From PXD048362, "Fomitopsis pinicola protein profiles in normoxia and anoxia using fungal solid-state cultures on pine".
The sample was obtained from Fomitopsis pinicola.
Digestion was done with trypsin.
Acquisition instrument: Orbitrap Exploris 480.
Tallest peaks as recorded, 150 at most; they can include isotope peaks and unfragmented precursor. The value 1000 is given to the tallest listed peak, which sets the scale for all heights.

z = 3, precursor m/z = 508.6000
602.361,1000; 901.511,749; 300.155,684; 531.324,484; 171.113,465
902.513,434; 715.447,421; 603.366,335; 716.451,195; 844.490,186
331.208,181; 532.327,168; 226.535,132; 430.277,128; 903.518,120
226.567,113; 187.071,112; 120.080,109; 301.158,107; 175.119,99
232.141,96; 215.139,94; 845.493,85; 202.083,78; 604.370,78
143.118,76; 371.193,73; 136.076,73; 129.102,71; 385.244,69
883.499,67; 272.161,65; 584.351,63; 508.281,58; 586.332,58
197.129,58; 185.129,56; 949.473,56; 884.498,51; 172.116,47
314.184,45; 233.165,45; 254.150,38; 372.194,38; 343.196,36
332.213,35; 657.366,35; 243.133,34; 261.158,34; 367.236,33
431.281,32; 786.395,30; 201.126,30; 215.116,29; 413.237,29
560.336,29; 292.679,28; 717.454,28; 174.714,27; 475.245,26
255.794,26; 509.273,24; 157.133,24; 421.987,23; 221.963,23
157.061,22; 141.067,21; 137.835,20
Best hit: SNIFLYEAPKGER [90%]
Mods: none
Formula: C69H106N18O21
Calculated mass: 1522.7780 Da
Precursor neutral mass: 1522.778 Da
Residues whose order the peaks leave open: S1-N2, I3-L5, Y6-E7, P9-E12
Interpreted peaks:
120.080,F immonium
175.119,y1
202.083,b2
136.076,Y immonium
586.332,y5
949.473,y8
657.366,y6
475.245,y8++
Another precursor seems to contribute: IGEIATVVGR (2+, m/z 507.80): b2 171.113, y2 232.141, b3 300.155, y3 331.208, b4 413.237, y4 430.277, y5 531.324, y6 602.361, y7 715.447, y8 844.490, y9 901.511